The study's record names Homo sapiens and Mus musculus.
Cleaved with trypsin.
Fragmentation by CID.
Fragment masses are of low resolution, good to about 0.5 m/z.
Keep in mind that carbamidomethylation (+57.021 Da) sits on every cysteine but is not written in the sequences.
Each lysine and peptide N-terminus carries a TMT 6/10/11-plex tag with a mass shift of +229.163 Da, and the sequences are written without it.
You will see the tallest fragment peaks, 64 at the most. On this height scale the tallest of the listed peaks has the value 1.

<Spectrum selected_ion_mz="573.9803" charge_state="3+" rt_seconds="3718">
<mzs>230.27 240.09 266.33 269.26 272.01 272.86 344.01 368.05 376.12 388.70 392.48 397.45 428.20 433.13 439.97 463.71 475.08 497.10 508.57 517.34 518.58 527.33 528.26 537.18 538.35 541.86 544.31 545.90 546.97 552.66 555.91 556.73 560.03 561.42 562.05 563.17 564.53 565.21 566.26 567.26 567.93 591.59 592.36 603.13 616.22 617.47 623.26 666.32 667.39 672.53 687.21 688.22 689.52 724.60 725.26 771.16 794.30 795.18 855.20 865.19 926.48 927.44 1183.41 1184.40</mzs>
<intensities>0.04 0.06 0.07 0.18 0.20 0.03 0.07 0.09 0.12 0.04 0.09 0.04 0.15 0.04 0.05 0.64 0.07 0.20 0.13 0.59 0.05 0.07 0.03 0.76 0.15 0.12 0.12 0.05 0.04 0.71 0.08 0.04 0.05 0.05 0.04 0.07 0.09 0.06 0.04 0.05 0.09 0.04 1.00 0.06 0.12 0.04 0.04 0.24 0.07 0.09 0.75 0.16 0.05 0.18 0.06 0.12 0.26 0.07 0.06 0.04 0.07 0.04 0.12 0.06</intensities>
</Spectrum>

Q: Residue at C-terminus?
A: It is arginine (R).

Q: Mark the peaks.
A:
272.01 y2
537.18 y5
269.26 y5^2
666.32 y6
794.30 y7
865.19 y8
433.13 y8^2
517.34 y10^2
552.66 y11^2
616.22 b4
687.21 b5
428.20 b7^2
926.48 b8
463.71 b8^2
1183.41 b10
592.36 b10^2
724.60 b13^2
475.08 a3
567.93 parent-H2O^3
538.35 y5 13C
667.39 y6 13C
795.18 y7 13C
927.44 b8 13C
1184.40 b10 13C

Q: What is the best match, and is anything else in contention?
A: DASLAPAAQEPPAPR
Assignment confidence: 0.99

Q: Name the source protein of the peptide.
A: Capping protein-inhibiting regulator of actin dynamics (Cracd, Q5PR69, Mus musculus), residues 643 to 657.

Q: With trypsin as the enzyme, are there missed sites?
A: Missed sites: 0.